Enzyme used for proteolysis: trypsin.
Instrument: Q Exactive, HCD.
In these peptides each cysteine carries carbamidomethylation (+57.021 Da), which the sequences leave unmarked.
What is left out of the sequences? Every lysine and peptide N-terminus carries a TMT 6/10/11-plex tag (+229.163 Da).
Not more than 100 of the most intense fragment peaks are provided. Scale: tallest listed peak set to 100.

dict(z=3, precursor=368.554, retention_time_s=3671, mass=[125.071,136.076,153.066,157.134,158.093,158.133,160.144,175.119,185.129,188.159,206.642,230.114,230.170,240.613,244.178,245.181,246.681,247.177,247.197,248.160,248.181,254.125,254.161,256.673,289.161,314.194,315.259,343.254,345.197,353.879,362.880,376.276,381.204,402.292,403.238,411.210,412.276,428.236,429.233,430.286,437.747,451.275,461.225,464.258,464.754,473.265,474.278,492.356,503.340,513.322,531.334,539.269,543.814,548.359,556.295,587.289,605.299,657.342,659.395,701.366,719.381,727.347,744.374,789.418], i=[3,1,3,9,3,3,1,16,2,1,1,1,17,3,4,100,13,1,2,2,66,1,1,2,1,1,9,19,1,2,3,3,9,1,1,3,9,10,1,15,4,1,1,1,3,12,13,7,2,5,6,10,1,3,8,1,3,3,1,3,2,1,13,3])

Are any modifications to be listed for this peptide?
No modifications to list.

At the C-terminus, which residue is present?
Arginine (R).

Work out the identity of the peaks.
* 175.119 = y1 +R
* 381.204 = y6^2+
* 343.254 = b1 +I
* 430.286 = b2 +S
* 531.334 = b3 +T
* 659.395 = b4 +Q
* 158.093 = y1-NH3
* 314.194 = y2-NH3
* 428.236 = y3-NH3
* 556.295 = y4-NH3
* 657.342 = y5-NH3
* 744.374 = y6-NH3
* 412.276 = b2-H2O
* 513.322 = b3-H2O
* 315.259 = a1
* 402.292 = a2
* 503.340 = a3
* 362.880 = prec-NH3^3+
* 230.170 = intact tag

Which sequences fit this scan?
ISTQNRR - 95%

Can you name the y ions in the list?
y1 and y6.

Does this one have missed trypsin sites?
Uncut after R6; total 1.

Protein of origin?
26S proteasome non-ATPase regulatory subunit 3 (PSMD3, O43242), residues 195 to 201.